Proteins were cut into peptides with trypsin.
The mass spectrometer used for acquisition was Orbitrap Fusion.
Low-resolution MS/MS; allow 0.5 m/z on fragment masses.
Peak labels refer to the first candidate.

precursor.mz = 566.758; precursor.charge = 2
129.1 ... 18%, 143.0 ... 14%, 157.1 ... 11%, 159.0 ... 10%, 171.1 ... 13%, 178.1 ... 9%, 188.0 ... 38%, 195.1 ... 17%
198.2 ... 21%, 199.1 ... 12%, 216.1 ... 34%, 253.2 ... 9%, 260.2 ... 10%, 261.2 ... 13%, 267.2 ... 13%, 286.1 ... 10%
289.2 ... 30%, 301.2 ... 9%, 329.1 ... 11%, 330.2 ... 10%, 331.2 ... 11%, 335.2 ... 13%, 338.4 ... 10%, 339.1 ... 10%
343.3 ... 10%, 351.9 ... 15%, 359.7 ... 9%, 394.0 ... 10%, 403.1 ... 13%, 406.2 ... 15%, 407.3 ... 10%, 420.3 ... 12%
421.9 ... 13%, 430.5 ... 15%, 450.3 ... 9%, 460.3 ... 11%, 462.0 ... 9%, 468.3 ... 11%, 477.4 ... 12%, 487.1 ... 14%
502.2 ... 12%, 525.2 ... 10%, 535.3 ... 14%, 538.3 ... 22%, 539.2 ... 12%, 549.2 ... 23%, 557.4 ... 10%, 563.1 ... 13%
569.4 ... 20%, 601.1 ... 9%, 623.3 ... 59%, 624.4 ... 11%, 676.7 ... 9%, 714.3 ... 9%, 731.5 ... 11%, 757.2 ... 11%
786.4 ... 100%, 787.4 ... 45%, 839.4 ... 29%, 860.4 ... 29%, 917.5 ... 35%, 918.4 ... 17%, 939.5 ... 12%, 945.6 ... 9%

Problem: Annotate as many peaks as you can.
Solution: y3 at 289.2; y4 at 403.1; y6 at 623.3; y7 at 786.4; y8 at 917.5; b2 at 216.1; y1-H2O at 129.1; b3-H2O at 329.1; b5-H2O at 549.2; a2 at 188.0; y6 13C at 624.4; y7 13C at 787.4; y8 13C at 918.4

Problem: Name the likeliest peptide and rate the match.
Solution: NTMYGYNAAK
Posterior probability: 99%